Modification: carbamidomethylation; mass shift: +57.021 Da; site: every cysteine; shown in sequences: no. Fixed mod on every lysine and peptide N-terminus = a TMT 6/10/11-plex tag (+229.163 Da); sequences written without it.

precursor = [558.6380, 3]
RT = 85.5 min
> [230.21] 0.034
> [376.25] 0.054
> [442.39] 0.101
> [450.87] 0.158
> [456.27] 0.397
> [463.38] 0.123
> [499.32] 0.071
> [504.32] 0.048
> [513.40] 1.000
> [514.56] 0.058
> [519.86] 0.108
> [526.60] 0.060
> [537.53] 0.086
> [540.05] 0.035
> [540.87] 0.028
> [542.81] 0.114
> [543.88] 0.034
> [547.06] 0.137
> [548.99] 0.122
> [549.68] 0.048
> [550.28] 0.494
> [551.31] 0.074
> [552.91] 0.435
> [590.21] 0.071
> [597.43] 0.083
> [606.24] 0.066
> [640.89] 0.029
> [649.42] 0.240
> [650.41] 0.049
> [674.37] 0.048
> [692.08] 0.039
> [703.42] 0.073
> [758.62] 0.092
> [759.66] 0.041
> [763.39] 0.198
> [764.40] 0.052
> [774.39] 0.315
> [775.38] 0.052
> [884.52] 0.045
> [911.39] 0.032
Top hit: CAEIAHNVSSK 0.99
Formula: C65[13C]8H122N18[15N]2O22S
Theoretical neutral mass: 1672.8972 Da
Error: -3.0 ppm
Share of listed intensity explained: 78%
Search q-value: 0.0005
Specificity: one end was not made by the enzyme
Marked peaks:
376.25,y1
450.87,y6 2+
456.27,b6 2+
463.38,y2
504.32,b7-H2O 2+
513.40,b7 2+
542.81,y8 2+
550.28,y3
551.31,y3 13C
552.91,parent-H2O 3+
590.21,b3
597.43,b9-H2O 2+
606.24,b9 2+
640.89,b10-H2O 2+
649.42,y4
650.41,y4 13C
703.42,b4
763.39,y5
764.40,y5 13C
774.39,b5
775.38,b5 13C
911.39,b6

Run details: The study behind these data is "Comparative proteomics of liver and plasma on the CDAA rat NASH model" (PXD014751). Taxon: Rattus norvegicus. Experimental condition: strain: Han Wistar (RjHan:WI); time: 12 weeks on diet; diet: CDAA and CSAA animals mixed in one TMT plex. Digestion: trypsin. Note that the data were acquired on Orbitrap Fusion Lumos with CID fragmentation. Expect fragment mass errors of up to 0.5 m/z.